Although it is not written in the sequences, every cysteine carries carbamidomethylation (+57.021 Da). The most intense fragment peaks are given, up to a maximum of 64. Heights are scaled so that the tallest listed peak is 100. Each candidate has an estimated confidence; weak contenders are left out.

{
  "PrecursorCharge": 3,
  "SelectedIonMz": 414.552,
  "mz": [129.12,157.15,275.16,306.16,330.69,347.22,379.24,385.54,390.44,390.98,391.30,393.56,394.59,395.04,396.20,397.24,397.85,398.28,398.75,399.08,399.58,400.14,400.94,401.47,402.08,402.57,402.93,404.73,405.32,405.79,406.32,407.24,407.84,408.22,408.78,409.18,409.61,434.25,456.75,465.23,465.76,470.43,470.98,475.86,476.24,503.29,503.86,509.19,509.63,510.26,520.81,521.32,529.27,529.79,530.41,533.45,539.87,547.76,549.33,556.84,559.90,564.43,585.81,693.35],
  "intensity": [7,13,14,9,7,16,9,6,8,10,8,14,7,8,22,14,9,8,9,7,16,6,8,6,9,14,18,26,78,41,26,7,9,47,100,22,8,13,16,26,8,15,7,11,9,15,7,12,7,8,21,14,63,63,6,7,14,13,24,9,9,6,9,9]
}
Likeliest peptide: ALKNHEDKMR 99%
Elemental formula: C51H88N18O16S
Intensity explained: 23%
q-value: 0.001
Order taken from the database: M9-R10
Peak identities: 306.16 [y2], 347.22 [b6^2+], 404.73 [b7^2+], 408.22 [y6^2+], 434.25 [y3], 465.23 [y7^2+], 529.27 [y8^2+], 549.33 [y4], 564.43 [b5], 585.81 [y9^2+], 693.35 [b6]

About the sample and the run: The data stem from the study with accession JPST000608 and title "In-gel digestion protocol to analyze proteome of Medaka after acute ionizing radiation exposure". Protease for the digest: trypsin. Fragment tolerance: 0.5 m/z.